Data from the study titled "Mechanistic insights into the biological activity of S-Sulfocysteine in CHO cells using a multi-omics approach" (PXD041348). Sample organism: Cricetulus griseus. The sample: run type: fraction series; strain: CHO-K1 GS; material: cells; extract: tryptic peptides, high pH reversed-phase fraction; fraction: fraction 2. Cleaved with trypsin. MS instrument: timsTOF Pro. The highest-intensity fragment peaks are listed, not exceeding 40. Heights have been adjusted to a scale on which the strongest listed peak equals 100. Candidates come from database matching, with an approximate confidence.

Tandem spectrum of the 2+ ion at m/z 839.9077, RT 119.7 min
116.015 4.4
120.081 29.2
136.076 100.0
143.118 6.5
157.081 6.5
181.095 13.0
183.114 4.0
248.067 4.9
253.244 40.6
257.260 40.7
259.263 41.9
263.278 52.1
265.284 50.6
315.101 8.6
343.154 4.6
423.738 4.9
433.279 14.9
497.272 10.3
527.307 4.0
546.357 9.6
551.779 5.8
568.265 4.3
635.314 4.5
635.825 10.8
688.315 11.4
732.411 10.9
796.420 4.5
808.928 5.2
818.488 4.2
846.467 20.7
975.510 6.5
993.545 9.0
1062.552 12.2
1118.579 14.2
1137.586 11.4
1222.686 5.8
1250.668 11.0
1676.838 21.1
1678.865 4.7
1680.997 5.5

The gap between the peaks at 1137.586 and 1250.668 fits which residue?
The observed gap, 113.082, agrees with the residue mass of leucine or isoleucine (L/I), 113.084.

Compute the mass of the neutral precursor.
1677.801 Da, where the mass equals 2 times (m/z − 1.00728).

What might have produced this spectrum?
{"[+304.2071]-QLGENFSGIYC[+57.0215]S": "99%"}

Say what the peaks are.
433.279 = b1+ +[+304.2071]-Q; 546.357 = b2+ +L; 732.411 = b4+ +GE; 846.467 = b5+ +N; 993.545 = b6+ +F; 1137.586 = b8+ +SG; 1250.668 = b9+ +I; 248.067 = y2-H2O+; 975.510 = b6-H2O+; 1062.552 = b7-H2O+; 120.081 = immonium F; 136.076 = immonium Y